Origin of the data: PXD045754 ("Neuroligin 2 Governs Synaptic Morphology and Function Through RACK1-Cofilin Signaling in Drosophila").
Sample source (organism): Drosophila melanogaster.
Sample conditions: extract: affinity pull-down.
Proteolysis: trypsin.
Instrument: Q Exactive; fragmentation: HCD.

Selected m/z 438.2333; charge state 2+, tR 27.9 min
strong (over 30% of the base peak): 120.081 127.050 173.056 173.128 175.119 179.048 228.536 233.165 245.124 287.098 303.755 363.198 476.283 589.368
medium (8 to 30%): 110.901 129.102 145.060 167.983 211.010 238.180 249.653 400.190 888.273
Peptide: DGNLITSR
Chance of being right: 0.95
Formula: C35H62N12O14; Matched intensity: 50%; Precursor neutral mass: 874.452 Da
Ion assignments:
a2: 145.060
b2: 173.056
y1: 175.119
y2-NH3: 245.124
b3: 287.098
y3: 363.198
y4: 476.283
y5: 589.368